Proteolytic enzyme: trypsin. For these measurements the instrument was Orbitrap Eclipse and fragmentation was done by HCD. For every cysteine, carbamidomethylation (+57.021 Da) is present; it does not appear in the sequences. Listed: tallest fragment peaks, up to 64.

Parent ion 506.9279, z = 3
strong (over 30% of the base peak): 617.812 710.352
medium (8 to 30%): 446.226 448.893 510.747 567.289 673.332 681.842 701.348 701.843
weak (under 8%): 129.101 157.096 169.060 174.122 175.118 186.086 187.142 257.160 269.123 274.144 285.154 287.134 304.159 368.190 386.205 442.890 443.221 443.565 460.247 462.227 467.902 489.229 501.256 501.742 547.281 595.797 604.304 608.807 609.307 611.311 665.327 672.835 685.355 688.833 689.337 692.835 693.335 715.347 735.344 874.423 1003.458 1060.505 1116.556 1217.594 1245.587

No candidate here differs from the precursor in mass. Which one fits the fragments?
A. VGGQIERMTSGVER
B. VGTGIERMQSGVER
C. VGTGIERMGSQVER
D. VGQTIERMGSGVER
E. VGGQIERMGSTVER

Final answer: D, VGQTIERMGSGVER. b and y ions that find a matching peak: 10 for A, 10 for B, 7 for C, 18 for D and 7 for E.

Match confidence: 0.99
Fragment assignments:
mz,ion
129.10,a2
157.10,b2
175.12,y1
186.09,int(GQ)
257.16,a3
274.14,y5^2
285.15,b3
287.13,y2-NH3
304.16,y2
368.19,b4-H2O
386.21,b4
443.22,y4-NH3
446.23,y8^2
460.25,y4
501.26,p-NH3^3
501.74,y9-H2O^2
510.75,y9^2
547.28,y5
567.29,y10^2
604.30,y6
608.81,y11-H2O^2
609.31,y11-NH3^2
611.31,b6-NH3
617.81,y11^2
672.84,b13^2
673.33,y12-NH3^2
681.84,y12^2
701.35,y13-H2O^2
701.84,y13-NH3^2
710.35,y13^2
735.34,y7
874.42,y8-NH3
1003.46,y9-NH3
1116.56,b11
1217.59,y11-NH3